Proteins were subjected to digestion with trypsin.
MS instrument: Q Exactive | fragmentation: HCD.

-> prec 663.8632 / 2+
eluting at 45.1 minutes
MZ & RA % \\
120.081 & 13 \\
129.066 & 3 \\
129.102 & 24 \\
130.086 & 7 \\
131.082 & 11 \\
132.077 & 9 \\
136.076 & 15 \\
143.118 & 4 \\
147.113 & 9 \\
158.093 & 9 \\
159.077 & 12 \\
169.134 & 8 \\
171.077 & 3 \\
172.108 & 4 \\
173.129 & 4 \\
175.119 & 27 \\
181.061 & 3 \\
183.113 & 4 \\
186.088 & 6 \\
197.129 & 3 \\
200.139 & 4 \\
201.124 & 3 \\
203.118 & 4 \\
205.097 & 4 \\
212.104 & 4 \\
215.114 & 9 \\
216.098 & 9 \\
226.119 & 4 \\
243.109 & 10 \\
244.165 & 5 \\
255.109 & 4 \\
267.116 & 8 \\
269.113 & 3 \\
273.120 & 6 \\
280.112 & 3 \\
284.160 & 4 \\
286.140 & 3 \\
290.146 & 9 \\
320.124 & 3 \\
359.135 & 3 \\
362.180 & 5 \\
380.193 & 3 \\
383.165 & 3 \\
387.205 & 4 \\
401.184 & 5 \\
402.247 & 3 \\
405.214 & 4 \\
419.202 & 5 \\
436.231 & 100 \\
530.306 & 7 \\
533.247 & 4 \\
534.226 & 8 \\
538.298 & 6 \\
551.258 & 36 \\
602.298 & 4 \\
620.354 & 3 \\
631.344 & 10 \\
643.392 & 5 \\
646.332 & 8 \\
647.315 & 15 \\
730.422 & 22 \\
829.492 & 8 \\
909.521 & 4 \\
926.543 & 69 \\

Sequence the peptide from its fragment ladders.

The precursor has m/z 663.8632 and charge 2+, which gives a neutral mass of 1325.712 Da.

y series, reading in from the C-terminus, initial value water plus a proton (19.018):
y1 175.119: +156.101 = R
y3 402.247: +227.128 = a gap that may be A + R, or L/I + N, or Q + V (this step gives no order)
y4 530.306: +128.059 = Q
y5 643.392: +113.086 = L/I
y6 730.422: +87.030 = S
y7 829.492: +99.070 = V
y8 926.543: +97.051 = P
How far from the last y ion to MH+? 400.18 = a gap, not read here

Start at 1.007 (a proton) and follow the b series from the N-terminus:
b2 159.077: +158.070 = a gap that may be A + S, or G + T (this step gives no order)
b3 216.098: +57.021 = G
b4 273.120: +57.022 = G

Between the cleavages of b 273.120 and y 926.543, by the precursor mass: 128.06 = Q

What the steps support is [gap 158.070]GGQPVSLQ[gap 227.128]R; they leave the rest open. L = Leu or Ile.

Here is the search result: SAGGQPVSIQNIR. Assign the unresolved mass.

- SA: calculated 158.069, observed 158.070
- NI: calculated 227.127, observed 227.128
Total: 1325.705 Da calculated, 1325.712 Da from the precursor.

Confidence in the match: secure
Explained peaks: 926.543 -> y8, 175.119 -> y1, 730.422 -> y6, 159.077 -> b2, 131.082 -> a2, 243.109 -> internal-GGQ, 216.098 -> b3, 158.093 -> y1-NH3, 829.492 -> y7, 530.306 -> y4, 273.120 -> b4, 186.088 -> internal-AGG, 643.392 -> y5, 909.521 -> y8-NH3, 255.109 -> b4-H2O, 284.160 -> internal-PVS, 402.247 -> y3, 383.165 -> b5-H2O